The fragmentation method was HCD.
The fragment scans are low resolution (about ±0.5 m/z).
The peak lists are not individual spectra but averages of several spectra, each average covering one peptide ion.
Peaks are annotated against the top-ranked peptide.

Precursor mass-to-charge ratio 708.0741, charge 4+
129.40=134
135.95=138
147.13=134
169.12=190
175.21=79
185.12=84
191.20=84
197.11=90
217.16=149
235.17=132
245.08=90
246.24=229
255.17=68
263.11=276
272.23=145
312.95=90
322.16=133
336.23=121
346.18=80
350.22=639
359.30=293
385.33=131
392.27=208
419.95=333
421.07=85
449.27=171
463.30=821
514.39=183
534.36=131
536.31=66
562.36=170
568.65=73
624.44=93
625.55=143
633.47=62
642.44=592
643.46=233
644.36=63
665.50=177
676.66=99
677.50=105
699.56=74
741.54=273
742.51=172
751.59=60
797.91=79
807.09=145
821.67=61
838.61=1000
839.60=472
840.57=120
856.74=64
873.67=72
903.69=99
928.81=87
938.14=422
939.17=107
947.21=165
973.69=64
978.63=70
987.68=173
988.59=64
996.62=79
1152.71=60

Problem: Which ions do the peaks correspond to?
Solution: 175.21: y1+; 235.17: a2+; 245.08: b2-H2O+; 255.17: y2-NH3+; 263.11: b2+; 272.23: y2+; 385.33: y3+; 392.27: b3+; 419.95: y7++; 514.39: y4+; 624.44: y5-H2O+; 642.44: y5+; 643.46: y5+ M+1; 741.54: y6+; 821.67: y7-NH3+; 838.61: y7+; 903.69: b18++; 938.14: b19-H2O++; 947.21: b19++; 987.68: b20-H2O++; 996.62: b20++; 1152.71: y11+

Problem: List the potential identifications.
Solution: FDEMSETSSSHGGHTSAGSVPVQELPR [high]

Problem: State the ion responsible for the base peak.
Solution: For m/z 838.61, the assignment is y7+: the last 7 residues (PVQELPR), charge 1+.